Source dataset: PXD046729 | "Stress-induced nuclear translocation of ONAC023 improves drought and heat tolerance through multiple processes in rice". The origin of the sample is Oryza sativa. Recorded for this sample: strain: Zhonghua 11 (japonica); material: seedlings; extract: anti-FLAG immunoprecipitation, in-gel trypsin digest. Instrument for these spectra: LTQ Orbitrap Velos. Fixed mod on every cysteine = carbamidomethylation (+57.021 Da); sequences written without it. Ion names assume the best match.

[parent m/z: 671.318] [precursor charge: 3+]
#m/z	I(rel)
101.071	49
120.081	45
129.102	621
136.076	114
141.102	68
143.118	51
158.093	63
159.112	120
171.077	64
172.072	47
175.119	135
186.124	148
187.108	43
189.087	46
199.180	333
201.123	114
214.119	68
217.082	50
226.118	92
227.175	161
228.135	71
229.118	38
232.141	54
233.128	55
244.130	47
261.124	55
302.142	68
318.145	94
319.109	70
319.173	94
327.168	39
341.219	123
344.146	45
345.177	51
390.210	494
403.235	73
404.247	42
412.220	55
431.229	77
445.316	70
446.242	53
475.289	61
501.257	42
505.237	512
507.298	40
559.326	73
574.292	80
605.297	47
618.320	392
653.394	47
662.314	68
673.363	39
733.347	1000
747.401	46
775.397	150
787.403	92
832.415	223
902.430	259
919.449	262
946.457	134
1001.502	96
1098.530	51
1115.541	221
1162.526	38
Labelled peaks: y7 733.347, y5 505.237, y4 390.210, y6 618.320, y9 919.449, y9-NH3 902.430, b8 832.415, b7 775.397, y1 175.119, b10 946.457, internal SV-CO 159.112, immonium Y 136.076, internal DI-CO 201.123, y3 319.173, internal PYG 318.145, internal PYGI 431.229, internal GIG 228.135, internal GGGM[Oxidation] 319.109, b6 662.314, y1-NH3 158.093, internal PY-CO 233.128, internal PY 261.124, y2 232.141, internal KPYG 446.242, b3 345.177, b2 217.082, internal DK 244.130, internal GGG 172.072, b5 605.297, a2 189.087, a7 747.401, internal DID 344.146, internal SV 187.108, b3-H2O 327.168, internal DI 229.118, b12-H2O 1162.526
Assignment: TDKPYGIGGGM[Oxidation]SVDIDASGR (almost certain, 99%)
Modifications: oxidation on M11 | Molecular formula: C83H134N24O32S | Monoisotopic mass: 2010.9317 Da | Share of listed intensity explained: 64% | Measured neutral mass: 2010.932 Da | Order taken from the database: T1-D2, P4-Y5, S12-V13